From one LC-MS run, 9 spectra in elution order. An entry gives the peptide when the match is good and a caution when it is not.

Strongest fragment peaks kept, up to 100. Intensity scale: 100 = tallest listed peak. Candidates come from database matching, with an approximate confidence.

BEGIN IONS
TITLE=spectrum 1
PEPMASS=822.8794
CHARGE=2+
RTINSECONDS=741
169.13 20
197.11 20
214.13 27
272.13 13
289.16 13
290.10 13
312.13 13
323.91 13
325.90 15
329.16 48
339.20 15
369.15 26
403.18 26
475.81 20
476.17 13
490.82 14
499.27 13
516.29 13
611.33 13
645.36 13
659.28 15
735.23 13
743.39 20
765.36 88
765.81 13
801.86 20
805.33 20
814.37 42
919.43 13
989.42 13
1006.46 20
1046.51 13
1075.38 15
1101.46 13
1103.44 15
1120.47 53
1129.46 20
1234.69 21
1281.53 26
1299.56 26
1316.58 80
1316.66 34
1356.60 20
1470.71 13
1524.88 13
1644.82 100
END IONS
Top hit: DGRPVNSNC(+57.02)EINNR (90%)
Marked peaks:
289.16,y2+
516.29,y4+
1120.47,y9+
1316.58,y11+
765.36,y13++
329.16,b3+
1129.46,b10+
1356.60,b12+
272.13,y2-NH3+
499.27,y4-NH3+
989.42,y8-NH3+
1103.44,y9-NH3+
1299.56,y11-NH3+
312.13,b3-NH3+
814.37,parent-NH3++

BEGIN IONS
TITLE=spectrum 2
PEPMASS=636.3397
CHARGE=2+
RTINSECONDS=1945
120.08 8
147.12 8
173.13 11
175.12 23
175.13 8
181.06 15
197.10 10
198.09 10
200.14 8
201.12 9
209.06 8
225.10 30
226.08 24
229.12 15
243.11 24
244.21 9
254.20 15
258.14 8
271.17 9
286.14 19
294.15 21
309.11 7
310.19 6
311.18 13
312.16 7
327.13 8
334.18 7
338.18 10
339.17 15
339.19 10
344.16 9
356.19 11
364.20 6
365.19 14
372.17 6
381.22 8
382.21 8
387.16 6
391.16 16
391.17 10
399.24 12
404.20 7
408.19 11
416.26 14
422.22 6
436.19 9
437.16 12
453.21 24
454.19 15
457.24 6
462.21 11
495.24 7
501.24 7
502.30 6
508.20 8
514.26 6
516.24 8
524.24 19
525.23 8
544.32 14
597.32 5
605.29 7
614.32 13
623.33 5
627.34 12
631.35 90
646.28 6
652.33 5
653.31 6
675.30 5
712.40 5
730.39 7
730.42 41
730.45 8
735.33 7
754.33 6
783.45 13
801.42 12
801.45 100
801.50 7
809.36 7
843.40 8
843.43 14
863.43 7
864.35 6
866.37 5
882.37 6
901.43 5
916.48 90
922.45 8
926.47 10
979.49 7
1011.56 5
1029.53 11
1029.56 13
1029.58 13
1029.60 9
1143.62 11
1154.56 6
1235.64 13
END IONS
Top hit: QNLDAVSQQLR (99%)
Marked peaks:
175.12,y1+
416.26,y3+
544.32,y4+
631.35,y5+
730.42,y6+
801.45,y7+
916.48,y8+
1029.58,y9+
1143.62,y10+
243.11,b2+
271.17,y2-NH3+
399.24,y3-NH3+
614.32,y5-NH3+
712.40,y6-H2O+
783.45,y7-H2O+
1011.56,y9-H2O+
225.10,b2-H2O+
226.08,b2-NH3+
338.18,b3-H2O+
339.17,b3-NH3+
453.21,b4-H2O+
454.19,b4-NH3+
524.24,b5-H2O+
525.23,b5-NH3+
627.34,parent-H2O++
229.12,int LD
258.14,int AVS
344.16,int SQQ

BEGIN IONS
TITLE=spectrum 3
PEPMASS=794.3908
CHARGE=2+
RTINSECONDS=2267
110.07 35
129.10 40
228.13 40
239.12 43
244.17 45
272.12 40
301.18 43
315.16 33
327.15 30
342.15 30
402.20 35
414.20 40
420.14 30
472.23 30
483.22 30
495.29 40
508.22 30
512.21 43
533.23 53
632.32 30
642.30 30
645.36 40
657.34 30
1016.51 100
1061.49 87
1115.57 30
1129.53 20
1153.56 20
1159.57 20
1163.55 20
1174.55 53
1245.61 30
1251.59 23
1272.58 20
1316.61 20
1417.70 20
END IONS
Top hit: SPSAALNDSLVEC(+57.02)PK (90%)
Marked peaks:
533.23,y4+
632.32,y5+
1061.49,y9+
1174.55,y10+
1245.61,y11+
272.12,b3+
414.20,b5+

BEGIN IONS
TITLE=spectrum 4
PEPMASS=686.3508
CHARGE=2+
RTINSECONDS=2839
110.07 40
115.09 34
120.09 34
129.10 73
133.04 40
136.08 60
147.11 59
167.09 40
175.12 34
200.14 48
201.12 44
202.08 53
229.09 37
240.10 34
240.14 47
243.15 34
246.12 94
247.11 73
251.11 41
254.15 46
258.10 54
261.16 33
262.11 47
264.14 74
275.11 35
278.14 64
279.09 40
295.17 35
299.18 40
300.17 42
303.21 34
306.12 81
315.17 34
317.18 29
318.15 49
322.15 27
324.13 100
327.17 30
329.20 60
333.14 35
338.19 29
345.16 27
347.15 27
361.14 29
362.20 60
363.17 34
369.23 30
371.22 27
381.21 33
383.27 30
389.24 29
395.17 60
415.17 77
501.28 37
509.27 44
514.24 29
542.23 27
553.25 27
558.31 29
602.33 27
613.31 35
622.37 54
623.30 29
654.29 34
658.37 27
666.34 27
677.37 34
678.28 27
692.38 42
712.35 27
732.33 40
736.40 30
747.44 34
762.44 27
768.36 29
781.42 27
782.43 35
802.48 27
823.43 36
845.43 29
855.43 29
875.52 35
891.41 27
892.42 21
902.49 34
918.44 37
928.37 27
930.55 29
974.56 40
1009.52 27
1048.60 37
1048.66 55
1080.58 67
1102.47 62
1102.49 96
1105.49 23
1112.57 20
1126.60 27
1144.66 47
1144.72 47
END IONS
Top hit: QYASVSNLFNTK (90%)
Marked peaks:
147.11,y1+
362.20,y3+
509.27,y4+
736.40,y6+
823.43,y7+
1009.52,y9+
1080.58,y10+
363.17,b3+
129.10,y1-H2O+
613.31,y11-H2O++
275.11,b2-NH3+
732.33,b7-H2O+
845.43,b8-H2O+
264.14,a2+

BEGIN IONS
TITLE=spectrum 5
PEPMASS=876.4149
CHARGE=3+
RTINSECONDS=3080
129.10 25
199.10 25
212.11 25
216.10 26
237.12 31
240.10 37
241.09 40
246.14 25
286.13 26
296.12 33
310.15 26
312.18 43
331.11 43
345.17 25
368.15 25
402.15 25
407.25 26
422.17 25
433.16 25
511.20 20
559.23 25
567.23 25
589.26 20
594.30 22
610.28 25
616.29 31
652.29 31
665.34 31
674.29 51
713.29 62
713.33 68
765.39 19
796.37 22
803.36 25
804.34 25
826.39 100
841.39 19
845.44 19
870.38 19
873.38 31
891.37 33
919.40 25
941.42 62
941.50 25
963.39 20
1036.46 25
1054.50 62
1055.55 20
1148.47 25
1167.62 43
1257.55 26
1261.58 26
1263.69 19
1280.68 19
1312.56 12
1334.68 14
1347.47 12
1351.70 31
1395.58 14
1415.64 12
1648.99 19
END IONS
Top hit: TPIM(+15.99)GAC(+57.02)GSQEQALLIDLPGHSC(+57.02)R (90%)
Marked peaks:
559.23,y4+
713.33,y6+
826.39,y7+
941.42,y8+
1054.50,y9+
1167.62,y10+
1280.68,y11+
1351.70,y12+
804.34,b8+
891.37,b9+
1148.47,b11+
1334.68,y12-NH3+
873.38,b9-H2O+

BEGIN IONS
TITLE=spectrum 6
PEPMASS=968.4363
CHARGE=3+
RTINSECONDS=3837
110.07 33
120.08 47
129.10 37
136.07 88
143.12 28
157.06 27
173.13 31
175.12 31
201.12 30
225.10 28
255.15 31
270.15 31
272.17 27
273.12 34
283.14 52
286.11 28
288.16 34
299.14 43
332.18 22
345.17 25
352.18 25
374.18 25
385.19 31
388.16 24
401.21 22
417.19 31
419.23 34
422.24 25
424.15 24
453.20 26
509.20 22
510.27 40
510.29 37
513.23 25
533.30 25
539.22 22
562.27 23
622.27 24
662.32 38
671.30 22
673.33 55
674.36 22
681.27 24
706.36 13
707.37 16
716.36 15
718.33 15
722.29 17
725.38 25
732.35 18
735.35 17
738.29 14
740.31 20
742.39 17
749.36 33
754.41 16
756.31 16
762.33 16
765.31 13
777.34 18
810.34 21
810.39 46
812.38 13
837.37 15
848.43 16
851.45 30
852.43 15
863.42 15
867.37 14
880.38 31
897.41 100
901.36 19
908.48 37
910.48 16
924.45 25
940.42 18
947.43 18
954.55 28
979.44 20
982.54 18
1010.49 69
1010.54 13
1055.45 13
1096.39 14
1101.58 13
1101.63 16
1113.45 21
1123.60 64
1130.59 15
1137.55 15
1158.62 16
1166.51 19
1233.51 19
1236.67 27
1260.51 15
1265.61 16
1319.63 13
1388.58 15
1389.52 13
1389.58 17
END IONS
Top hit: SSEANSAAHEEFEMM(+15.99)LLISHYYATR (45%) / SSEANSAAHEEFEM(+15.99)MLLISHYYATR (40%)
The peaks do not settle the modification site.
Marked peaks for the leading candidate:
175.12,y1+
510.27,y4+
673.33,y5+
810.39,y6+
897.41,y7+
1010.49,y8+
1123.60,y9+
1236.67,y10+
1113.45,b11+
1260.51,b12+
1389.58,b13+
880.38,y7-NH3+
749.36,y12-NH3++
157.06,b2-H2O+
286.11,b3-H2O+
837.37,b9-H2O+
388.16,int SHY
110.07,imm(H)
120.08,imm(F)
136.07,imm(Y)

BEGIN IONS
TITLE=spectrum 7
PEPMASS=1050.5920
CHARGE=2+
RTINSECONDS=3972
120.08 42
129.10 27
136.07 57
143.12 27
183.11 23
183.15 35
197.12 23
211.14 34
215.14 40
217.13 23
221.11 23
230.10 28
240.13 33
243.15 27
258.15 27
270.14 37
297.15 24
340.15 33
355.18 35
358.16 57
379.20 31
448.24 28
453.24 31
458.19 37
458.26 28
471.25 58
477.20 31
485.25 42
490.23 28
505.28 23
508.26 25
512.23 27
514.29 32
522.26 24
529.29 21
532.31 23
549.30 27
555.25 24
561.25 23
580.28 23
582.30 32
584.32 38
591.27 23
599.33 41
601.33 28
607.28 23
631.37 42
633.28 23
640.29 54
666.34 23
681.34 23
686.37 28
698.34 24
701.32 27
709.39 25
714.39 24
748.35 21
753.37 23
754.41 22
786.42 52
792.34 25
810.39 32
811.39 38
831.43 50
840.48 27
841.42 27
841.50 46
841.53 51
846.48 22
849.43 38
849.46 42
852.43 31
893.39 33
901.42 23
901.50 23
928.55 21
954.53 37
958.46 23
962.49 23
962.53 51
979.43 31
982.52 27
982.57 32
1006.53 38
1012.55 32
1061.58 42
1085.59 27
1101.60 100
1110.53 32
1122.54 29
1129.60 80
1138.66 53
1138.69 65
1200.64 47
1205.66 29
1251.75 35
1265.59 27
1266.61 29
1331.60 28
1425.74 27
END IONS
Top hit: EVELLQHLPLSPLVSGLQK (90%)
Marked peaks:
532.31,y5+
631.37,y6+
841.53,y8+
928.55,y9+
1138.69,y11+
1251.75,y12+
358.16,b3+
471.25,b4+
584.32,b5+
849.46,b7+
962.53,b8+
129.10,y1-H2O+
258.15,y2-NH3+
514.29,y5-H2O+
340.15,b3-H2O+
453.24,b4-H2O+
831.43,b7-H2O+

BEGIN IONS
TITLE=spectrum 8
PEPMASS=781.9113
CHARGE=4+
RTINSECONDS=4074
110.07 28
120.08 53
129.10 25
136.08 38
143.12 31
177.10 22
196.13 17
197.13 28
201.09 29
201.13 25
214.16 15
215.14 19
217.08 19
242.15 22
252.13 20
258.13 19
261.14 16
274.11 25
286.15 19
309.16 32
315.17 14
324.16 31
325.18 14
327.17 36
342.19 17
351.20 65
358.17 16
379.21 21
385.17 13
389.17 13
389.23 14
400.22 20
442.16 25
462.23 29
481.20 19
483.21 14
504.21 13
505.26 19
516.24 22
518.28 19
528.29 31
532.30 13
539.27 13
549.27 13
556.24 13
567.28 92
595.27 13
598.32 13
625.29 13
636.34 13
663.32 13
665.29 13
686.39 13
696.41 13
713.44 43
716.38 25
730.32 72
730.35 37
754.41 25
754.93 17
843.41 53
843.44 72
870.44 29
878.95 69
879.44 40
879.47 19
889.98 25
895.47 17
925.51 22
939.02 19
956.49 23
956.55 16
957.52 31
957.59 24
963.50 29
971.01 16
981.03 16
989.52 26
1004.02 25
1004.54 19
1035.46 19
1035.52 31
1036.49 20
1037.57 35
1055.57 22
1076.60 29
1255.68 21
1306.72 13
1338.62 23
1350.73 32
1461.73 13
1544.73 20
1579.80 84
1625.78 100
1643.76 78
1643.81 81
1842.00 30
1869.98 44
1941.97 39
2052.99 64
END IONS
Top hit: QLFRPVAM(+15.99)SRPDNDLIAEVILYSEGFK (90%)
Marked peaks:
351.20,y3+
567.28,y5+
730.35,y6+
843.41,y7+
956.49,y8+
1055.57,y9+
528.29,y9++
242.15,b2+
1643.81,b14+
878.95,b15++
1869.98,b16+
971.01,b17++
1035.52,b18++
462.23,y4-H2O+
549.27,y5-H2O+
1037.57,y9-H2O+
1350.73,y12-H2O+
1579.80,y14-NH3+
1625.78,b14-H2O+
870.44,b15-NH3++
2052.99,b18-NH3+
214.16,a2+
442.16,int PDND
120.08,imm(F)
136.08,imm(Y)

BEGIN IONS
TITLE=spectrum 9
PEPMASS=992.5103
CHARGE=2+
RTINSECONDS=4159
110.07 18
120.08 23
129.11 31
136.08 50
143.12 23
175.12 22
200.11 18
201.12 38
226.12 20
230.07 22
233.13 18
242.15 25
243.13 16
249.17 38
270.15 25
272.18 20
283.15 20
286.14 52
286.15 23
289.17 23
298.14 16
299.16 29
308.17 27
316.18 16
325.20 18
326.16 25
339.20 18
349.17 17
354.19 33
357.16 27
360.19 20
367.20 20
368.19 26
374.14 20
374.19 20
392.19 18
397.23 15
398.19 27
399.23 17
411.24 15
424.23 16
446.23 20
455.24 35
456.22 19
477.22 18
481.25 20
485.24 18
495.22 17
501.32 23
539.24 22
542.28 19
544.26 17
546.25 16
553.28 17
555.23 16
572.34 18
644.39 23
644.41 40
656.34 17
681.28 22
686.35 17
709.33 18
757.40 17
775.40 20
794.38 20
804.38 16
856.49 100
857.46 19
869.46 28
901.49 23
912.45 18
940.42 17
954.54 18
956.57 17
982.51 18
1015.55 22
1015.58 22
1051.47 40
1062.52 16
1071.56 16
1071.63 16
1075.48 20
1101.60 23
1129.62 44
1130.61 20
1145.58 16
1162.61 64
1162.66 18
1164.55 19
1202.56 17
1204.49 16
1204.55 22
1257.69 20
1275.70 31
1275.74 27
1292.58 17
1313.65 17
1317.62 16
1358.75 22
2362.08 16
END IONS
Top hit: AVDLYM(+15.99)LFNSELALVNR (99%)
Marked peaks:
175.12,y1+
289.17,y2+
501.32,y4+
1015.55,y9+
1162.61,y10+
1275.70,y11+
286.14,b3+
399.23,b4+
709.33,b6+
1145.58,y10-NH3+
1257.69,y11-H2O+
1358.75,y12-CH4SO+
136.08,imm(Y)

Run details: Source species: Mus musculus. Sample details: material: testis; genotype: PRSS37-EGFP knock-in heterozygous; extract: anti-GFP immunoprecipitation. Peptides were produced with trypsin as the protease. The data come from TripleTOF 5600.